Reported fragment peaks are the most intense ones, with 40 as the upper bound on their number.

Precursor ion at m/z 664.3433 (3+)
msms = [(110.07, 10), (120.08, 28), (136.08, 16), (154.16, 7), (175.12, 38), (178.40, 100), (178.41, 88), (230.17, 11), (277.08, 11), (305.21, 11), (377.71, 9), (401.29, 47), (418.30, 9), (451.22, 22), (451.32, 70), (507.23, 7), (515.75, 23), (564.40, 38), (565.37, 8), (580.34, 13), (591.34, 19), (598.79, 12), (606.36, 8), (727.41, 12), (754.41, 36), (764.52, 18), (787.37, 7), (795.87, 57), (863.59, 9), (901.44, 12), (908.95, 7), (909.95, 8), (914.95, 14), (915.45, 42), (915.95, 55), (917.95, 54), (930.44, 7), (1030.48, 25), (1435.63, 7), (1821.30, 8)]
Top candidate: (tmtpro)-LFTEC(cam)QEQLDILR and a sodium ion in place of a proton (+21.982 Da), position not fixed by the fragments (0.30); or something unlisted (0.70)
Observed mass: 1990.008 Da
Assigned peaks: 175.12 [y1]; 401.29 [y3]; 598.79 [y9++]; 787.37 [y12++]; 418.30 [b1]; 565.37 [b2]; 120.08 [imm(F)]; 305.21 [cleaved tag]

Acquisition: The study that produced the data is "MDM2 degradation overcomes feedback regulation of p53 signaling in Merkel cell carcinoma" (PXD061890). Organism: Homo sapiens. Enzyme used for proteolysis: trypsin. Data were collected with HCD fragmentation on Orbitrap Fusion Lumos.